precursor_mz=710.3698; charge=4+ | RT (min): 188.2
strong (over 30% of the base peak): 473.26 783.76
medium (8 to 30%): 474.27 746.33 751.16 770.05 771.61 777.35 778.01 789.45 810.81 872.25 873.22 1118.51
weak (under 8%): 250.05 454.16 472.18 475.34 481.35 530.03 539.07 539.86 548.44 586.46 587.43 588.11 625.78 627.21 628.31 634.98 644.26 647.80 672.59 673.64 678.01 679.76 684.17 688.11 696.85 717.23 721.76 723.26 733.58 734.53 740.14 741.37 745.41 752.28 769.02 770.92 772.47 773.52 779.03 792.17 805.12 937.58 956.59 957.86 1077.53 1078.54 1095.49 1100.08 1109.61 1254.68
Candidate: (tmt)-SAPS(ph)SAPSTPLSTDAPEFLSIPK(tmt) - 25%; (tmt)-SAPSS(ph)APSTPLSTDAPEFLSIPK(tmt) - 15%; (tmt)-S(ph)APSSAPSTPLSTDAPEFLSIPK(tmt) - 15%
The peaks do not settle the modification site.
Precursor neutral mass: 2837.450 Da
Peak assignments under the best match: 473.26 [y2] | 474.27 [y2 13C] | 586.46 [y3] | 805.12 [b14²⁺] | 1077.53 [b9-H2O] | 1078.54 [b9-H2O 13C] | 1095.49 [b9]

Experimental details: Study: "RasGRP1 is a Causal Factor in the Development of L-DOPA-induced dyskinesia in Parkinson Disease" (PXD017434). Biological source: Mus musculus. Experimental condition: material: striatum; treatment: L-DOPA; extract: phosphopeptide enrichment (Fe-NTA). Proteins were proteolysed with trypsin. Spectra from Orbitrap Fusion, fragmentation method CID. Fragment tolerance: 0.5 m/z.